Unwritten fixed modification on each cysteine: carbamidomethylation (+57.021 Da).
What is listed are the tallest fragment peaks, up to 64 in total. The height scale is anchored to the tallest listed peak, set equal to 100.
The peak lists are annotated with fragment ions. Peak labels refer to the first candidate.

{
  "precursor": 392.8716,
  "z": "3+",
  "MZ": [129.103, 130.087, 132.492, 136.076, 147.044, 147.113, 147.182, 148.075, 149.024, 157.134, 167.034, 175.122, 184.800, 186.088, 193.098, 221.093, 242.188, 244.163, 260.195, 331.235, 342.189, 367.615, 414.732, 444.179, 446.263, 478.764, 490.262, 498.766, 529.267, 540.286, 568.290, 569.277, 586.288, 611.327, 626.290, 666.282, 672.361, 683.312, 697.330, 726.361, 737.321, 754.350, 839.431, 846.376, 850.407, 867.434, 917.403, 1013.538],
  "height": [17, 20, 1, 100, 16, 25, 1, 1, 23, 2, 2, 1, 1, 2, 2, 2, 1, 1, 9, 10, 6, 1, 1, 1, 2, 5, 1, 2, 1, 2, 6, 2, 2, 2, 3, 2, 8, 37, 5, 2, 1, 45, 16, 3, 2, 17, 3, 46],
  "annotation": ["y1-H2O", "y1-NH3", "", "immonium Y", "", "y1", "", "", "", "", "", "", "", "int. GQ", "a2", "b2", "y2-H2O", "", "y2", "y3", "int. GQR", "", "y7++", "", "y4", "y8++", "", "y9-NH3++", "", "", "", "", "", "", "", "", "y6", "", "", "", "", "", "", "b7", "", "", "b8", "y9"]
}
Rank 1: YGQRPEN[Deamidated]ALK - 0.99
Calculated mass: 1175.5935 Da
Intensity explained: 57%
Bonds covered: 8 of 9
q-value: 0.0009
Neutral mass: 1175.593 Da

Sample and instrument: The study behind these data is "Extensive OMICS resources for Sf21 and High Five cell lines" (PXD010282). Species in the dataset: Spodoptera frugiperda and Trichoplusia ni. Sample conditions: strain: High Five; material: cells; extract: tryptic peptides, high pH reversed-phase prefractionated; method: MaxQuant Andromeda peak list, HCD FTMS. The peptides come from proteins digested with trypsin. The software merged each recognised isotope cluster into one peak at charge 1.